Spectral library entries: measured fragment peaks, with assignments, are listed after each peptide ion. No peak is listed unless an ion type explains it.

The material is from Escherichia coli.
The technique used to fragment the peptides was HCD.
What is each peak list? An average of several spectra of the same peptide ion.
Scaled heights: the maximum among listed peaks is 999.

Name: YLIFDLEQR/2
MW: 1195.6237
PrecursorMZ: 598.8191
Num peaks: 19
84.045 91 imm(E-H2O)
86.097 999 imm(L/I)
101.072 71 imm(Q)
102.055 87 imm(E)
120.081 175 imm(F)
136.076 515 imm(Y)
175.119 187 y1
199.181 61 internal LI-CO
215.139 118 internal LE-CO
227.175 36 internal LI
243.135 45 internal LE
249.160 502 a2
277.155 282 b2
278.153 94 b2 isotope
303.177 78 y2
545.305 139 y4
660.331 152 y5
807.401 313 y6
920.484 284 y7
Estimated confidence: 0.99

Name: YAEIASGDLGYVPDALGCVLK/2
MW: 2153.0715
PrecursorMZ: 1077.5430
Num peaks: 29
102.055 130 imm(E)
129.102 280 y1-H2O
136.075 999 imm(Y)
147.112 112 y1
169.133 75 internal VP-CO
171.112 105 internal LG
197.128 183 internal VP
201.087 216 internal AE
207.112 460 a2
213.087 144 internal PD
215.139 197 internal EI-CO
235.107 849 b2
242.149 80 internal ALG
243.133 111 internal EI
260.087 80 internal SGD
260.196 104 y2
284.123 269 internal PDA
331.124 75 internal ASGD
364.149 664 b3
385.207 68 internal AEIA
397.207 154 internal PDAL
462.273 64 y4
519.295 220 y5
557.237 187 internal PDALGC
632.378 97 y6
703.415 206 y7
915.495 719 y9
1014.560 147 y10
1234.645 151 y12
Estimated confidence: 0.99